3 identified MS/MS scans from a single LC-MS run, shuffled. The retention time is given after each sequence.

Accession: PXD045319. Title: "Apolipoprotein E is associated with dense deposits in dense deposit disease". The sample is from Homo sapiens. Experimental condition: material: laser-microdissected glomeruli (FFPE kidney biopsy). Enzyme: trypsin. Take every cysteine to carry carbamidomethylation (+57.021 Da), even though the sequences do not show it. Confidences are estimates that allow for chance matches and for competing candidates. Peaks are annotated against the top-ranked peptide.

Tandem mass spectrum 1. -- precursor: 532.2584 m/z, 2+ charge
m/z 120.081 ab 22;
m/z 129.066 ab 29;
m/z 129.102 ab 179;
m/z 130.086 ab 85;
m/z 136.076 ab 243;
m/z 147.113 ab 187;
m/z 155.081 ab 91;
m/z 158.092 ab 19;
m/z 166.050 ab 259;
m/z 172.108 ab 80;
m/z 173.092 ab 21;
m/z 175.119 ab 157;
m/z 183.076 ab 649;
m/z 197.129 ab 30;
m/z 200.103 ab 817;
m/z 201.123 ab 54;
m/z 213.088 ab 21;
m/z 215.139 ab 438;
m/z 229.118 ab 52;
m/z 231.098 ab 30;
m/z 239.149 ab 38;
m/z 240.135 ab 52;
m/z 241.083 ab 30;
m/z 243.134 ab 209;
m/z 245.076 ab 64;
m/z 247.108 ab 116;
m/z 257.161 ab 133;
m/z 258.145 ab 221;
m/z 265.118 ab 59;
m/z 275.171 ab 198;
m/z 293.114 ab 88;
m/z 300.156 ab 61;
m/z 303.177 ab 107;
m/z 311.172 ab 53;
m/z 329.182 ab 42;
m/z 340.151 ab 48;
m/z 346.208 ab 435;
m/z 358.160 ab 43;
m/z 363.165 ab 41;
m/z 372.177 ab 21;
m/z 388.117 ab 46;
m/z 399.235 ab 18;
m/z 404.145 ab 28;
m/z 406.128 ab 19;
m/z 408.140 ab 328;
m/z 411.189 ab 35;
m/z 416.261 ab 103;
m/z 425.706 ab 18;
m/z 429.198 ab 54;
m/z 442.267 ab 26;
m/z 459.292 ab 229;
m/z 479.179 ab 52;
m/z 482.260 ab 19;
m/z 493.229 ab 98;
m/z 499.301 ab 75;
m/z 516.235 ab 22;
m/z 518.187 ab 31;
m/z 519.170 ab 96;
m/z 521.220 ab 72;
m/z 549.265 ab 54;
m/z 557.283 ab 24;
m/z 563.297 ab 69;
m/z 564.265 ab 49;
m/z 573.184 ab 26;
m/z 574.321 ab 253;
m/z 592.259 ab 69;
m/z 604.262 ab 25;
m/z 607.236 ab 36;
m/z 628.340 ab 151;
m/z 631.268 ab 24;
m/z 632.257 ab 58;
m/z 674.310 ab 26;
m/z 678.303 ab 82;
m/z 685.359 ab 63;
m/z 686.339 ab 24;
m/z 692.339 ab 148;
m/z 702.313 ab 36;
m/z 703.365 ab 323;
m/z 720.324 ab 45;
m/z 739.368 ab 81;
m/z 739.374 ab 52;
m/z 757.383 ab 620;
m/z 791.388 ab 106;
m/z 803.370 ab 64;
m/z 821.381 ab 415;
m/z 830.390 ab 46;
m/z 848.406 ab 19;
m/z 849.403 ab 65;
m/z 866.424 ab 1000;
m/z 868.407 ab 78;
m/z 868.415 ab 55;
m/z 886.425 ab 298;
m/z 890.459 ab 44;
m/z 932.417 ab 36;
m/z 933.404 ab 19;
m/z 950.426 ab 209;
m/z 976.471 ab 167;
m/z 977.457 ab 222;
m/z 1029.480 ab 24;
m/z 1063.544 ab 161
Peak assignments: 175.12 y1 +R, 303.18 y2 +Q, 416.26 y3 +L, 563.30 y4 +M[Oxidation], 692.34 y5 +E, 821.38 y6 +E, 950.43 y7 +Q[Deamidated], 243.13 b2 +LQ[Deamidated], 372.18 b3 +E, 158.09 y1-NH3, 399.24 y3-NH3, 499.30 y4-CH4SO, 628.34 y5-CH4SO, 757.38 y6-CH4SO, 803.37 y6-H2O, 886.43 y7-CH4SO, 932.42 y7-H2O, 933.40 y7-NH3, 215.14 a2
Possible peptides:
1) LQ[Deamidated]EEM[Oxidation]LQR | confident, 99%
Elution time: 14.4 minutes

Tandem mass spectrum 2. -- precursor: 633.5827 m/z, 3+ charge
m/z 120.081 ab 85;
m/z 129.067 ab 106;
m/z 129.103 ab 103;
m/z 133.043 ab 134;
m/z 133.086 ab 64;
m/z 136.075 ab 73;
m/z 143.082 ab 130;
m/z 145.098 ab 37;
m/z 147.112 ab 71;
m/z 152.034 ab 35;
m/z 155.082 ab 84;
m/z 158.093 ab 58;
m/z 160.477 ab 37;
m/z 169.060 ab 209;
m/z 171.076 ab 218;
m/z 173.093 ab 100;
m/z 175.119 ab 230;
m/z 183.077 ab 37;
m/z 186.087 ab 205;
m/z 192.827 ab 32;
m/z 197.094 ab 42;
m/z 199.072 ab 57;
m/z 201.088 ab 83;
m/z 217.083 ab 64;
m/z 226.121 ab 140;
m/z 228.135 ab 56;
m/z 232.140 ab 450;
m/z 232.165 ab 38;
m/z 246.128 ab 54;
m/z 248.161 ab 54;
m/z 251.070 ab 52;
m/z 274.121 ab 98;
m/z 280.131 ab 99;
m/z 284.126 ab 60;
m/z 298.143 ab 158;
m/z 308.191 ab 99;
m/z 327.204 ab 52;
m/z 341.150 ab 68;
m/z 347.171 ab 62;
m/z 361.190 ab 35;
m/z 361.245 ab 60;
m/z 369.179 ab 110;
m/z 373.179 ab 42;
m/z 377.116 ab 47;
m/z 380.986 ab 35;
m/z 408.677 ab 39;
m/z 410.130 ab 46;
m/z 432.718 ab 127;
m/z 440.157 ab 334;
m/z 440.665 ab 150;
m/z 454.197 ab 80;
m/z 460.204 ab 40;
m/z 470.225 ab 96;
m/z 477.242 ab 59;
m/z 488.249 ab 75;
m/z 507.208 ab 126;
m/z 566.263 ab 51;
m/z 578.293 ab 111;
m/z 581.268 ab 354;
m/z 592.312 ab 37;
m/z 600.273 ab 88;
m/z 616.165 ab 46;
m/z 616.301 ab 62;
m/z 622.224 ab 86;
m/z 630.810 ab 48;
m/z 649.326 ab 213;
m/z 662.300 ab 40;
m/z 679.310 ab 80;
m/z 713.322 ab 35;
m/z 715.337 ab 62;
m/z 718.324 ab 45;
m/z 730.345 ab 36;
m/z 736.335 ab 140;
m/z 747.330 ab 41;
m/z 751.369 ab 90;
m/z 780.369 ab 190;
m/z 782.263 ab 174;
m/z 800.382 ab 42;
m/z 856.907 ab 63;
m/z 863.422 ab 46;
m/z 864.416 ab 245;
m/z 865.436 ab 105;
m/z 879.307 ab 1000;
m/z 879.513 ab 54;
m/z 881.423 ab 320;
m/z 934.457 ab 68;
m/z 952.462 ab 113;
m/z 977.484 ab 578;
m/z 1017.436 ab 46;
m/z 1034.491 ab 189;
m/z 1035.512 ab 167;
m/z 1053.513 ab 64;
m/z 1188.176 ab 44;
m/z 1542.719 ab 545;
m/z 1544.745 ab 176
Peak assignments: 175.12 y1 +R, 232.14 y2 +G, 347.17 y3 +N[Deamidated], 507.21 y4 +C, 622.22 y5 +D, 782.26 y6 +C, 879.31 y7 +P, 440.16 y7^2, 173.09 b2 +AT, 373.18 b4 +AE, 460.20 b5 +S, 747.33 b8 +ASE, 158.09 y1-NH3, 155.08 b2-H2O, 226.12 b3-H2O, 600.27 b7-H2O, 145.10 a2, 377.12 internal SEC, 133.04 C(cam) immonium
Possible peptides:
1) ATAESASECLPCDCN[Deamidated]GR | confident, 99%
Elution time: 18.8 minutes

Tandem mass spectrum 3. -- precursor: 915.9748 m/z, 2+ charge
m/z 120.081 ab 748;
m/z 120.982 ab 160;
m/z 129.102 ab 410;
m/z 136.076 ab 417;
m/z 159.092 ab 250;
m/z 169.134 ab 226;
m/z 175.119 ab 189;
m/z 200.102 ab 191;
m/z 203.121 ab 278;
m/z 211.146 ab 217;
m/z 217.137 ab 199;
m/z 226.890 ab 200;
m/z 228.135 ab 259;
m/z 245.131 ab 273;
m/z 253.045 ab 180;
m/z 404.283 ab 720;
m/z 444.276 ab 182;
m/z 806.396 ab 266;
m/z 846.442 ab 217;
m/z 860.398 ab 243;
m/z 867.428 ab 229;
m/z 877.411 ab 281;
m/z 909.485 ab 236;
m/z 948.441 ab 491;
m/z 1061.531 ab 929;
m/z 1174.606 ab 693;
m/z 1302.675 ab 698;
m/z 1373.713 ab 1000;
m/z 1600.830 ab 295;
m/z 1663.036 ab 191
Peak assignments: 175.12 y1 +R, 877.41 y7, 948.44 y8 +A, 1061.53 y9 +I, 1174.61 y10 +I, 1302.68 y11 +Q, 1373.71 y12 +A, 1600.83 y15 +GGI, 203.12 a2, 200.10 internal AQ, 217.14 internal ML-CO, 228.14 internal GGI, 245.13 internal ML
Possible peptides:
1) MVGGIAQIIAAQ[Deamidated]EEMLR | probable, 90%
Elution time: 84.7 minutes